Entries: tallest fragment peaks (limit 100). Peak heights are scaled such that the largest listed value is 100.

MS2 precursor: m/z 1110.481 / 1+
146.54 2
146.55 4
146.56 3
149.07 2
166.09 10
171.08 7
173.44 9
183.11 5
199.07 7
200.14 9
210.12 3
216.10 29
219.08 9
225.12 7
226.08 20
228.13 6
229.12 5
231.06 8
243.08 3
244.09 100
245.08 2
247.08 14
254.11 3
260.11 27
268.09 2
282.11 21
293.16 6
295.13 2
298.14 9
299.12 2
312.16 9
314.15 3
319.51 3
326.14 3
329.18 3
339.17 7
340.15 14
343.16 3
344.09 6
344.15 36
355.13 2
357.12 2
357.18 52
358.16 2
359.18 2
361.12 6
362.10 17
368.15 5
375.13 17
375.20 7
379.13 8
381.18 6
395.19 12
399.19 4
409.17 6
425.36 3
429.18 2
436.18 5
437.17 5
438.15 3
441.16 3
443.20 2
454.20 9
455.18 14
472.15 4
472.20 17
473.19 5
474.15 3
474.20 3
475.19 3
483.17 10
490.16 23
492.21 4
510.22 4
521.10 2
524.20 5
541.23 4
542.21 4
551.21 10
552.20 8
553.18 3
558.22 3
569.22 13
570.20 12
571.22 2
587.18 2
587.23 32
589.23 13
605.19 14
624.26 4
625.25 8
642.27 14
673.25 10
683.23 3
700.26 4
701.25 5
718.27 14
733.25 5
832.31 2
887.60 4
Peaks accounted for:
  166.09 y1
  244.09 b2
  357.18 b3
  472.20 b4
  587.23 b5
  718.27 b6
  375.20 y3-H2O
  454.20 b4-H2O
  455.18 b4-NH3
  569.22 b5-H2O
  570.20 b5-NH3
  700.26 b6-H2O
  701.25 b6-NH3
  216.10 a2
  329.18 a3
  340.15 int. EID-H2O
  344.15 int. IDD
  358.16 int. EID
  359.18 int. MQV
  362.10 int. DDM
  375.13 int. DMQ
  473.19 int. EIDD
  474.20 int. DMQV
  475.19 int. IDDM
  490.16 int. DDMQ
Proposed peptides:
#1 NEIDDMQVF (98%)
Modified residues: none
Elemental formula: C47H71N11O18S
Cleavages seen: 6 of 8
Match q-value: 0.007
Protein: Disheveled-associated activator of morphogenesis 2 (DAAM2, Q86T65)
Species: Homo sapiens
Neutral mass: 1109.474 Da
Residues whose order the peaks leave open: N1-E2, Q7-V8

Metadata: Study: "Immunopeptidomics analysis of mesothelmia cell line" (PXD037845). The origin of the sample is Homo sapiens. The peptides were not produced by a protease digestion step. Instrument of acquisition: Orbitrap Fusion.